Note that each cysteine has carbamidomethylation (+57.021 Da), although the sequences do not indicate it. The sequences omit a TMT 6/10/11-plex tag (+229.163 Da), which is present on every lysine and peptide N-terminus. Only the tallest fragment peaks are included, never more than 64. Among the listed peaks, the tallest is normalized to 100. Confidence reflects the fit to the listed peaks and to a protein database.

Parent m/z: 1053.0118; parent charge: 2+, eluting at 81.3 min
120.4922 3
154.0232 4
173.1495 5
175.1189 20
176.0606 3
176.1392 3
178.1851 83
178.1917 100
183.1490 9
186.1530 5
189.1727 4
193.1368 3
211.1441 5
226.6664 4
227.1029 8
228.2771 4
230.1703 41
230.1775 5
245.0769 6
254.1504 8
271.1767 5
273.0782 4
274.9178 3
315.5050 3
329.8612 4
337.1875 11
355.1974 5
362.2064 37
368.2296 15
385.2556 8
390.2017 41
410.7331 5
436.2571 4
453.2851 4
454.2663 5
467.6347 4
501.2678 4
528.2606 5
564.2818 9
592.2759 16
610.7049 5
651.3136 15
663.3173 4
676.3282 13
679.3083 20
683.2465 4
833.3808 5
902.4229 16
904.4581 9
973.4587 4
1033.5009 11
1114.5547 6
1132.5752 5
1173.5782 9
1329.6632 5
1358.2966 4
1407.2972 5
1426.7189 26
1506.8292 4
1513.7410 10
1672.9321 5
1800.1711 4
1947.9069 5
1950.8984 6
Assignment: CW[Oxidation]SPGVTVAPEMCPIR
Chance of being right: 0.90
Alternative assignments: none
Mass error: -0.8 ppm
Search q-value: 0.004
Organism: Homo sapiens
Neutral mass: 2104.009 Da
Residues the ladder does not order: P10-E11, M12-C13, P14-I15
Peak identities: y1 175.1189; y3 385.2556; y5 676.3282; y7 902.4229; y8 973.4587; y10 1173.5782; y12 1329.6632; y13 1426.7189; y14 1513.7410; b1 390.2017; b2 592.2759; b3 679.3083; b5 833.3808; b7 1033.5009; b8 1132.5752; y2-NH3 271.1767; y3-NH3 368.2296; y4-NH3 528.2606; b8-H2O 1114.5547; a1 362.2064; a2 564.2818; a3 651.3136; internal PI-CO 183.1490; internal PI 211.1441; internal PE 227.1029; internal PGV 254.1504; internal PGVT 355.1974; internal PGVTV 454.2663; whole tag 230.1703

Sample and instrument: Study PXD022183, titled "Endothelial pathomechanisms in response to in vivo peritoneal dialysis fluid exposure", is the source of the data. The biological source of the sample is Homo sapiens. Enzymatic digestion was performed using trypsin. Tandem mass spectra were obtained on Q Exactive by means of HCD fragmentation.